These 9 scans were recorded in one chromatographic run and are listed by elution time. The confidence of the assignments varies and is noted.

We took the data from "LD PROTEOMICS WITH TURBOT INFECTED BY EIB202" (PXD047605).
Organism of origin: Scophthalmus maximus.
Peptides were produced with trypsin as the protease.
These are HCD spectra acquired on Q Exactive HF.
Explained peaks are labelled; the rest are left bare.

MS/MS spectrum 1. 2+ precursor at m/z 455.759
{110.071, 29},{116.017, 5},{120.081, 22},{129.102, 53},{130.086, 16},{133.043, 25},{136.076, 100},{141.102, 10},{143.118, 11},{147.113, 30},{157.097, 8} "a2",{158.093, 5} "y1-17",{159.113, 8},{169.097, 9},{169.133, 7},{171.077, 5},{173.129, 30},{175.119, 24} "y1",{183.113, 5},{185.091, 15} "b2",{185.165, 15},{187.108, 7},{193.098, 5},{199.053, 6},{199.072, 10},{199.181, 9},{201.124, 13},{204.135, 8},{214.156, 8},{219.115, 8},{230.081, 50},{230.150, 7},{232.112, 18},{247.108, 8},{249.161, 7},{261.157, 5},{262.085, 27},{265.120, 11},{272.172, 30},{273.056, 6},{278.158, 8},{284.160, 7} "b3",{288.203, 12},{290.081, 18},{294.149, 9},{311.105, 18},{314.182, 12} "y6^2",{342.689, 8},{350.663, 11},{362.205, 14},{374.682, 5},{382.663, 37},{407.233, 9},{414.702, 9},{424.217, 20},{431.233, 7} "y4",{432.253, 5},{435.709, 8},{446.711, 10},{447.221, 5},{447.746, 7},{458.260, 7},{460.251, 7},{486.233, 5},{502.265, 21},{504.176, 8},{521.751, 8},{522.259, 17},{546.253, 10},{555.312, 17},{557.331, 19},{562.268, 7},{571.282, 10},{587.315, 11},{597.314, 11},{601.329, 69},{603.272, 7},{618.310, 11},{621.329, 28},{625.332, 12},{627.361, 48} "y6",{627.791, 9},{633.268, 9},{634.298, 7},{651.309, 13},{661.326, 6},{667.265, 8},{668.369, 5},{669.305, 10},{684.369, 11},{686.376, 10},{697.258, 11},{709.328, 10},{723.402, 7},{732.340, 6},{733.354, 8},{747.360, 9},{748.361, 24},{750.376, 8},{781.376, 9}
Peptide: SPVPVAGQR (strong, 90%)
Monoisotopic mass: 909.5032 Da; Share of listed intensity explained: 9%; Order taken from the database: S1-P2, P4-V5, A6-Q8

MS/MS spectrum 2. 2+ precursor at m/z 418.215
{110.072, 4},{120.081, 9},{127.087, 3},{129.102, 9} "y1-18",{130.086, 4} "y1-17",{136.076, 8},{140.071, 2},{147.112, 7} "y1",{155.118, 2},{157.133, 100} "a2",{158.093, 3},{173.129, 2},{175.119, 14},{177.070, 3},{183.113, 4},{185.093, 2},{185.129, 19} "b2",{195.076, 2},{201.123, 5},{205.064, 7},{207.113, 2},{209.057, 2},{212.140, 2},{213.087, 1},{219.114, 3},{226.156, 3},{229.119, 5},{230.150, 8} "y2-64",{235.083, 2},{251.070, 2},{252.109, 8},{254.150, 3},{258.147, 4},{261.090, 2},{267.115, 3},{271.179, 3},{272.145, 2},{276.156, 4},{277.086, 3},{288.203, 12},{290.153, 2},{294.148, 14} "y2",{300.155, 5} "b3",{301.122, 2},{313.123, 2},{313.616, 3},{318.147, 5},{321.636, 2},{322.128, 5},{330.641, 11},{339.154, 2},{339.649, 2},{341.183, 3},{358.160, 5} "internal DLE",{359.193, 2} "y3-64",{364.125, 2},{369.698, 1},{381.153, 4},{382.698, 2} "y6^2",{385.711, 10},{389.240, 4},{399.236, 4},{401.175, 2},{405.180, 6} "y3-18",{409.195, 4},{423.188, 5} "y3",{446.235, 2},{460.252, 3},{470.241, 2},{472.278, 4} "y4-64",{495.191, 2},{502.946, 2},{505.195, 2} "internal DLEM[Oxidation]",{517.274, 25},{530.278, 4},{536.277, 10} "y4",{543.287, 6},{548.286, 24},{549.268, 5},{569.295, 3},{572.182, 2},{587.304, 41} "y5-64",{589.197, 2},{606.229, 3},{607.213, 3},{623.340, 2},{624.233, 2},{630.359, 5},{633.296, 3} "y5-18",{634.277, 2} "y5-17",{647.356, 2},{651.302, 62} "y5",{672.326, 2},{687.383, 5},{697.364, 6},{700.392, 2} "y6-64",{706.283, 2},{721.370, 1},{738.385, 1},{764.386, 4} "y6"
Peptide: AIDLEM[Oxidation]K (very strong, 99%)
Monoisotopic mass: 834.4157 Da; Share of listed intensity explained: 49%; Order taken from the database: none

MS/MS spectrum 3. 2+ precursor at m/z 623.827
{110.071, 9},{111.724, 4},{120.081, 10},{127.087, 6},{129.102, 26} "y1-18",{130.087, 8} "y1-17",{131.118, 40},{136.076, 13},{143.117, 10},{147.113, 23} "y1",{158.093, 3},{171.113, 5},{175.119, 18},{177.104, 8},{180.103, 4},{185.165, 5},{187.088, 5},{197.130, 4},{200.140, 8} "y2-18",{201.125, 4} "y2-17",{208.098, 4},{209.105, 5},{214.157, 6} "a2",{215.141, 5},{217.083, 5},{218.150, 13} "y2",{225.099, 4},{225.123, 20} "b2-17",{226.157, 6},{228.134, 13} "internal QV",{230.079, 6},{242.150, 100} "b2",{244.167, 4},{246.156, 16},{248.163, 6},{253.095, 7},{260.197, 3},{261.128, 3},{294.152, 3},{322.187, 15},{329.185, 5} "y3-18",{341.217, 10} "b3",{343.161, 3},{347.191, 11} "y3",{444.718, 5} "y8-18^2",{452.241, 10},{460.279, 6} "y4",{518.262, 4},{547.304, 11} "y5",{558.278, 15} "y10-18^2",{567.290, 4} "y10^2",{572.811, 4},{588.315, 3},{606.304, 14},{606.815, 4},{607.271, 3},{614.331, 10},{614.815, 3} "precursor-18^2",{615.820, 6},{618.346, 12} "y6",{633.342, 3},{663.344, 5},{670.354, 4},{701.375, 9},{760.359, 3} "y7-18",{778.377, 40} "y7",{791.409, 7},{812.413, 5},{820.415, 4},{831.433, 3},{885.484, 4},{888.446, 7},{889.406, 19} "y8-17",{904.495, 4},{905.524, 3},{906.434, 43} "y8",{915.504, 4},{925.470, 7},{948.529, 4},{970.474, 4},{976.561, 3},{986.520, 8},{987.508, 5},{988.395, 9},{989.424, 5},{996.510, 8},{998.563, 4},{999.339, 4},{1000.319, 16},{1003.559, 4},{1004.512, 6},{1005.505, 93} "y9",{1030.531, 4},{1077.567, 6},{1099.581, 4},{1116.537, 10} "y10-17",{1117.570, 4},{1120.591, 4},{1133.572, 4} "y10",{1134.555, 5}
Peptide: LQVQC[Carbamidomethyl]ASIEAK (very strong, 99%)
Monoisotopic mass: 1245.6387 Da; Share of listed intensity explained: 52%; Order taken from the database: none

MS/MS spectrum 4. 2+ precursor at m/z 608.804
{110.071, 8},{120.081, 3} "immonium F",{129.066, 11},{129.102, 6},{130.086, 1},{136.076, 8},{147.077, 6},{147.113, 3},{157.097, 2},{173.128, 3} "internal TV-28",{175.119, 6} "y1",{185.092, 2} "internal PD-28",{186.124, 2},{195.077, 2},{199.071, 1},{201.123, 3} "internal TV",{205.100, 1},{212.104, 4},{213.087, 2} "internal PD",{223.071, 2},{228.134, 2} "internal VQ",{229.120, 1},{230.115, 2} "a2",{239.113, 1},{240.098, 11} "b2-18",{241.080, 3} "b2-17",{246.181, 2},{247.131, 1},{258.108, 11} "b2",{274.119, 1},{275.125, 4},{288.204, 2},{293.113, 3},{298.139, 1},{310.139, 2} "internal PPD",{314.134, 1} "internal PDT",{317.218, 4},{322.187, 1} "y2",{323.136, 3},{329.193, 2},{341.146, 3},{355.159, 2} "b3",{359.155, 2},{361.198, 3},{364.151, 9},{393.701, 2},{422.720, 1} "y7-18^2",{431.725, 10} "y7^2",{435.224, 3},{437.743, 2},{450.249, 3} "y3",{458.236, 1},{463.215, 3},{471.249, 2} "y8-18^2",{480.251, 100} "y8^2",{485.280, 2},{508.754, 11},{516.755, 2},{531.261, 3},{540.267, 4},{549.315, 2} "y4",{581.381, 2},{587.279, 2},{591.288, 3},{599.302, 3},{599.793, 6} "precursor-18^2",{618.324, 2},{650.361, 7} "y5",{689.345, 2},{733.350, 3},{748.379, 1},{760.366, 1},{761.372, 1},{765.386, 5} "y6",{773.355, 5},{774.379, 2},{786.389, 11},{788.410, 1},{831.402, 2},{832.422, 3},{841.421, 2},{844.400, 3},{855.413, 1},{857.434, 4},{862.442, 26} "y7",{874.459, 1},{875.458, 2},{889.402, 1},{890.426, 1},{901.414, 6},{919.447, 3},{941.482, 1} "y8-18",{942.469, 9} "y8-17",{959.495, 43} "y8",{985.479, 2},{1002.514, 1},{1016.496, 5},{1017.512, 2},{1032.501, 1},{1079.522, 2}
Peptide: EQPPDTVQFR (very strong, 99%)
Monoisotopic mass: 1215.5884 Da; Share of listed intensity explained: 56%; Order taken from the database: E1-Q2

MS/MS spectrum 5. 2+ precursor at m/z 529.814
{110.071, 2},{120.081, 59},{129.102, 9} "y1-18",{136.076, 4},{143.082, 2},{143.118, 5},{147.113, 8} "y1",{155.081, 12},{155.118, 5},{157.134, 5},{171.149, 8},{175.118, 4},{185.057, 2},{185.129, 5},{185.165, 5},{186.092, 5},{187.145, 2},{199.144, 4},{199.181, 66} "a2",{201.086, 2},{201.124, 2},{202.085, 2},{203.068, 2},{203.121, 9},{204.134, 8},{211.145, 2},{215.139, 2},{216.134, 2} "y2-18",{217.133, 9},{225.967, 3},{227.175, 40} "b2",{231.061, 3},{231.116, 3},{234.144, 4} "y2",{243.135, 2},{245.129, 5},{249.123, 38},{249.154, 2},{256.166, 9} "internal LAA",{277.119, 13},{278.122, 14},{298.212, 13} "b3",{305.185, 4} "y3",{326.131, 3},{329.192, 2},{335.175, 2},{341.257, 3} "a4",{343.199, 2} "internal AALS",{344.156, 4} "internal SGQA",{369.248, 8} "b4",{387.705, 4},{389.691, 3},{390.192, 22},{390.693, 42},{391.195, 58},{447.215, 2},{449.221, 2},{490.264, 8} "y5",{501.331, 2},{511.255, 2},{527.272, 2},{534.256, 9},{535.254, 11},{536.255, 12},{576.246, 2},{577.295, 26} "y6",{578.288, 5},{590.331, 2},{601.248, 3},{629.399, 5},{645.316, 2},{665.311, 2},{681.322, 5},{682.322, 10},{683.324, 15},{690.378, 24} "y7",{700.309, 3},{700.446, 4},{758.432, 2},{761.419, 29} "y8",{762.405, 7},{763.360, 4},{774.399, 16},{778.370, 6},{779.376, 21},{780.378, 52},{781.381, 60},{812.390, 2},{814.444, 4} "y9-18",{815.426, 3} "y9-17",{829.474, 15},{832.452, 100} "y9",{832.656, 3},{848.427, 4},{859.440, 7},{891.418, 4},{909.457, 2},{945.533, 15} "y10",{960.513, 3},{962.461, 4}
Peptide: ILAALSGQASK (very strong, 99%)
Monoisotopic mass: 1057.6132 Da; Share of listed intensity explained: 35%; Order taken from the database: G7-Q8

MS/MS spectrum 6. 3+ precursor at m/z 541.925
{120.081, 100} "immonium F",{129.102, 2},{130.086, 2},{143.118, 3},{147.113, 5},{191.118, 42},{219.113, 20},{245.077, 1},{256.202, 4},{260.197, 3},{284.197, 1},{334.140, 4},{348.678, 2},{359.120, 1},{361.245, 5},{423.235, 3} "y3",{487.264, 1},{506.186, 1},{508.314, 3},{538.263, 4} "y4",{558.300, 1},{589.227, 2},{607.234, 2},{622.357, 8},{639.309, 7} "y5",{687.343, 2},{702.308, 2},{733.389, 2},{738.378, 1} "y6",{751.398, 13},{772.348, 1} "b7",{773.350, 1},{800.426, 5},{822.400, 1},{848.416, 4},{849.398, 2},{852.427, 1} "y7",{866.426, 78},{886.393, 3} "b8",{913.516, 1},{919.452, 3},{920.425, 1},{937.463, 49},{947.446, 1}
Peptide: VSHLM[Oxidation]GMNVTDFTR (weak, 55%) / VSHLMGM[Oxidation]NVTDFTR (very weak, 35%)
Further peaks fit a co-eluting peptide: FADENFTLK (2+), giving y1 (147.113); b2 (219.113); y2 (260.197); b3 (334.140); y3 (361.245); y4 (508.314); y5 (622.357); y6 (751.398); y7 (866.426); y8 (937.463)

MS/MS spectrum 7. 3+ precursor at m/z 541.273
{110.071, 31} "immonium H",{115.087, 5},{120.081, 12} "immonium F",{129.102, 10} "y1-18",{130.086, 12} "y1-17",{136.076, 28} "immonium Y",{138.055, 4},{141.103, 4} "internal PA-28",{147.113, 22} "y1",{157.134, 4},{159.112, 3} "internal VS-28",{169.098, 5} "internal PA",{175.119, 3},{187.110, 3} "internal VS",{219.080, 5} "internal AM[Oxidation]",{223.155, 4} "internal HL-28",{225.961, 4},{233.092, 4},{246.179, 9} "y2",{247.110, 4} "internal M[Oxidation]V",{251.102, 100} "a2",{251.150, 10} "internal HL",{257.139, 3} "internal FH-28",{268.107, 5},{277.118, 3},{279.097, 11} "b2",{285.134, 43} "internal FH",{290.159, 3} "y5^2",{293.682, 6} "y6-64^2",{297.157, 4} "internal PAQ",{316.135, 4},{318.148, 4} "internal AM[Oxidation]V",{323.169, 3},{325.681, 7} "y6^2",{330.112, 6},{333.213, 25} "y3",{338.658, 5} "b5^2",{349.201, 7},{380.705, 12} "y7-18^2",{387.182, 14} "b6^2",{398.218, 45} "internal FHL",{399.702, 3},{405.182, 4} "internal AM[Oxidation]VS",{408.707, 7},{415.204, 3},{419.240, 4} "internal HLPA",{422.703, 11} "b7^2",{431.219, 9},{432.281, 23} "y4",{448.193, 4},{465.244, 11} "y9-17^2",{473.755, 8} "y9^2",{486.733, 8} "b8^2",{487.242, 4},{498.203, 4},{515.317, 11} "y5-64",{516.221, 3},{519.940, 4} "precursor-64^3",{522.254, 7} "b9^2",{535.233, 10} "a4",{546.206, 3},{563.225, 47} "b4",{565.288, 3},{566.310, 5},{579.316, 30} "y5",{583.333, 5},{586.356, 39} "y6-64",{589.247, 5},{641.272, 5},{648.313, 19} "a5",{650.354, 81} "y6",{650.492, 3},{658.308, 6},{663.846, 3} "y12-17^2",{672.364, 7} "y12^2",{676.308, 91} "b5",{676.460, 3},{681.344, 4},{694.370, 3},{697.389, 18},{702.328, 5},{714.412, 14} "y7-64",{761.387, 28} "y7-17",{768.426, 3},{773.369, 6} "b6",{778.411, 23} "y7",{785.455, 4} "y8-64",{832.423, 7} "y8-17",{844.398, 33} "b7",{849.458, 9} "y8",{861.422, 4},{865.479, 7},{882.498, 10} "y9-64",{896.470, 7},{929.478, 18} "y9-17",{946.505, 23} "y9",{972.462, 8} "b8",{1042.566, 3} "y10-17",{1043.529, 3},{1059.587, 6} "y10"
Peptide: DYFHLPAQAM[Oxidation]VSVK (very strong, 99%)
Monoisotopic mass: 1620.7970 Da; Share of listed intensity explained: 85%; Order taken from the database: D1-Y2, F3-H4

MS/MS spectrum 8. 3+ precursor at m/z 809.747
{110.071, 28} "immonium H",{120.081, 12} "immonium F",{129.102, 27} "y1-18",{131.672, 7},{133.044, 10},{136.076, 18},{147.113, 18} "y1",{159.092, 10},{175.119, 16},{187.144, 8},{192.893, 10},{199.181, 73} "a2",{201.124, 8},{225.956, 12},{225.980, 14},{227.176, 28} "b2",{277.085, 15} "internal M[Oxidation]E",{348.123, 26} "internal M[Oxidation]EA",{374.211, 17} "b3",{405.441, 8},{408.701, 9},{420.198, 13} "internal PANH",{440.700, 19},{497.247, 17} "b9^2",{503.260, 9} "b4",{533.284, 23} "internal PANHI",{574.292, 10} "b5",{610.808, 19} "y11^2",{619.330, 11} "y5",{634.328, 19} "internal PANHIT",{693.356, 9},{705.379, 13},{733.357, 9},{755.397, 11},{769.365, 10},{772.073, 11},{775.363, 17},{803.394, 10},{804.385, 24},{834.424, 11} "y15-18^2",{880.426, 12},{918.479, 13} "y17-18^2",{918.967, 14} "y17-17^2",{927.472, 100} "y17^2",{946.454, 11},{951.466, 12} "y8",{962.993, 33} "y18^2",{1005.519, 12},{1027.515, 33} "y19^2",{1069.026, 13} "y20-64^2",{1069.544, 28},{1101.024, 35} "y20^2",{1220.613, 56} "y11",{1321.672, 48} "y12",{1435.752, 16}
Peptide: LLM[Oxidation]EAPANHITPTAFANTIEEK (strong, 90%)
Monoisotopic mass: 2426.2152 Da; Share of listed intensity explained: 68%; Order taken from the database: P6-H9, P12-A14, F15-N17, T18-E21

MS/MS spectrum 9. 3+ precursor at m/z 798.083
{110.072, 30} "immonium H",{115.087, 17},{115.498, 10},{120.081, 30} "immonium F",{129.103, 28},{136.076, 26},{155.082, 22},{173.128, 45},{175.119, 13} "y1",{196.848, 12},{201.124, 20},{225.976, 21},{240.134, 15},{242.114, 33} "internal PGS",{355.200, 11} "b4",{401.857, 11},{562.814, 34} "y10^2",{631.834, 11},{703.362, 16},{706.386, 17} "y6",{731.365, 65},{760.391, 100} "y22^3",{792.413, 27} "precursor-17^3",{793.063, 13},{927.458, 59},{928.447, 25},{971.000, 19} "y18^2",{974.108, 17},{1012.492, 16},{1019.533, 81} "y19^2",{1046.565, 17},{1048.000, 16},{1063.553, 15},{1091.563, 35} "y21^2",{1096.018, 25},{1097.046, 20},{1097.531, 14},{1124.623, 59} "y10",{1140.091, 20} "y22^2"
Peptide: IPGSPSSATVSFHPAHISSIFPR (strong, 90%)
Monoisotopic mass: 2391.2335 Da; Share of listed intensity explained: 48%; Order taken from the database: G3-S4, S6-H13, P14-I17, S18-P22